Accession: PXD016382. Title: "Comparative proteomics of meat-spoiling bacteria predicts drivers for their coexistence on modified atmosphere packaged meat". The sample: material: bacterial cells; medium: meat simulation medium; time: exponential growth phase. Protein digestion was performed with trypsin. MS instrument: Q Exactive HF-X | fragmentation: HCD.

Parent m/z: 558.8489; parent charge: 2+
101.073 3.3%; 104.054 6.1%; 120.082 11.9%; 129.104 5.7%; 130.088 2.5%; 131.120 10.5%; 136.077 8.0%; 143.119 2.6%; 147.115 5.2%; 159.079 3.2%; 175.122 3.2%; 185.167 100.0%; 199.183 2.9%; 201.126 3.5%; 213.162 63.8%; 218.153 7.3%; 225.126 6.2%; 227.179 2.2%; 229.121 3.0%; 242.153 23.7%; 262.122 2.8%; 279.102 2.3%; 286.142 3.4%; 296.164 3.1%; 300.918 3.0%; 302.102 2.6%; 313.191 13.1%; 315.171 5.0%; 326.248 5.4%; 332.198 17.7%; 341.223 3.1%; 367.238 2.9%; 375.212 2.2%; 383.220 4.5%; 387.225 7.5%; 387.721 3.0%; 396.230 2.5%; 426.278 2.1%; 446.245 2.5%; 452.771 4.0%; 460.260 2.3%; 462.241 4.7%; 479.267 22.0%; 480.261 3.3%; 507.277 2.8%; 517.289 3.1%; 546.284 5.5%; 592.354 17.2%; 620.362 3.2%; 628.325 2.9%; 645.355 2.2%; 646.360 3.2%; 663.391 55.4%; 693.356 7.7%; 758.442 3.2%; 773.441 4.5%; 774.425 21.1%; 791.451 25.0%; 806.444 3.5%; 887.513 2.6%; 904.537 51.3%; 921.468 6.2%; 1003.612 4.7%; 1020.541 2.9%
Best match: LVLQALFNAK 0.99
Calculated mass: 1115.6703 Da | Explained intensity: 79% | Measured neutral mass: 1115.683 Da | Order not fixed by the main ion series: none
Peak assignments: 185.167 (a2) | 213.162 (b2) | 663.391 (y6) | 904.537 (y8) | 791.451 (y7) | 242.153 (int LQ) | 479.267 (y4) | 774.425 (y7-17) | 332.198 (y3) | 592.354 (y5) | 313.191 (int LQA) | 120.082 (Imm-F) | 218.153 (y2) | 129.104 (y1-18) | 326.248 (b3) | 147.115 (y1) | 315.171 (y3-17) | 462.241 (y4-17) | 1003.612 (y9) | 452.771 (y8^2) | 201.126 (y2-17) | 101.073 (Imm-Q) | 646.360 (y6-17) | 341.223 (int VLQ) | 262.122 (int FN) | 887.513 (y8-17) | 396.230 (y7^2) | 446.245 (int ALFN) | 130.088 (y1-17) | 460.260 (int QALF) | 426.278 (int LQAL)